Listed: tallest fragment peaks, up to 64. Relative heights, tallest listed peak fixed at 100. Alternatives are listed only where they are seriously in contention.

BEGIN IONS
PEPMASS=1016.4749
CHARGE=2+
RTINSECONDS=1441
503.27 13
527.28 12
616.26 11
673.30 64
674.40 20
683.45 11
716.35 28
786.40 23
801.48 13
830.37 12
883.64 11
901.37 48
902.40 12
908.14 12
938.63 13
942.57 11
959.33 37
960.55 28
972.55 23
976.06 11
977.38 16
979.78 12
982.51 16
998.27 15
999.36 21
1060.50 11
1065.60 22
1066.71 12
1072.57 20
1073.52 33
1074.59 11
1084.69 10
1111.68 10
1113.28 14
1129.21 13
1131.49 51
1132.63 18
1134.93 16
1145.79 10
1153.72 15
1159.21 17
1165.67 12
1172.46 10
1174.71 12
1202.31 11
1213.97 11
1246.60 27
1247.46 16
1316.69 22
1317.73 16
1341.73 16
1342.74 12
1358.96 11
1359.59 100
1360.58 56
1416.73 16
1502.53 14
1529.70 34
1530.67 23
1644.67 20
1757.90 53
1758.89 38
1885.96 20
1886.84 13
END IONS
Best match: TEPMAWNETADLGLDIGAQ [0.99]
Molecular formula: C87H134N22O32S
Bonds covered: 13 of 18
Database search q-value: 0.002
Taxon: Homo sapiens
Measured neutral mass: 2030.935 Da
Stretches of unproven order: T1-A5, G17-A18
Peak annotations: y5 503.27, y6 616.26, y7 673.30, y7 isotope 674.40, b6 716.35, y8 786.40, b7 830.37, y9 901.37, y9 isotope 902.40, b8-NH3 942.57, b8 959.33, y10 972.55, b9 1060.50, y11 1073.52, y11 isotope 1074.59, b10 1131.49, b10 isotope 1132.63, b11 1246.60, b11 isotope 1247.46, y13 1316.69, y13 isotope 1317.73, b12-H2O 1341.73, b12-H2O isotope 1342.74, b12 1359.59, b12 isotope 1360.58, b13 1416.73, y14 1502.53, b14 1529.70, b14 isotope 1530.67, b15 1644.67, b16 1757.90, b16 isotope 1758.89, b18 1885.96, b18 isotope 1886.84

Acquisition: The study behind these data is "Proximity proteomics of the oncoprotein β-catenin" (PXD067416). Species of origin: Homo sapiens. Enzymatic digestion was performed using trypsin. The fragmentation method was CID, and the measurements were made on LTQ Orbitrap Velos. Fragment masses are of low resolution, good to about 0.5 m/z.